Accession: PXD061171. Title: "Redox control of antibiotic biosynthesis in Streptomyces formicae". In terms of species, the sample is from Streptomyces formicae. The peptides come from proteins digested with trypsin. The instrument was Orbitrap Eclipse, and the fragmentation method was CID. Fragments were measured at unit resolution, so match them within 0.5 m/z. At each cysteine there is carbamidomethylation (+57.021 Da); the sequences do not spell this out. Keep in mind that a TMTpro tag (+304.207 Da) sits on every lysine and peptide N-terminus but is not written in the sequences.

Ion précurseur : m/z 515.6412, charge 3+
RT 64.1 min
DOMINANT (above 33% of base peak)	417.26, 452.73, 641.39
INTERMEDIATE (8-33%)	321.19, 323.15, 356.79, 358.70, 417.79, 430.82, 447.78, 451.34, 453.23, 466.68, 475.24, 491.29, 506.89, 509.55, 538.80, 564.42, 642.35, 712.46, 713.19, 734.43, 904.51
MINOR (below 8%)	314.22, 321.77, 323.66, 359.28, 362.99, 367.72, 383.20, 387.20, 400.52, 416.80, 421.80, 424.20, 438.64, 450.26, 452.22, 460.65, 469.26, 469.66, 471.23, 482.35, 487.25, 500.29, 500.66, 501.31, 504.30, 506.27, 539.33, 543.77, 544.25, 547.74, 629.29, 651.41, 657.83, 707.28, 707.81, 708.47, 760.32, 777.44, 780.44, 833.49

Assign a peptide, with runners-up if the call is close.
ASLSAVAPGQALR (prob. 0.99)

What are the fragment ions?
321.19: y6++
356.79: y7++
359.28: y3
417.26: b6++
452.73: b7++
469.26: y4-H2O
487.25: y4
544.25: y5
641.39: y6
642.35: y6 iso1
712.46: y7
734.43: b5
833.49: b6
904.51: b7

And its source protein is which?
DNA integrity scanning protein DisA (disA, A0A291QDF0), residues 25 to 37.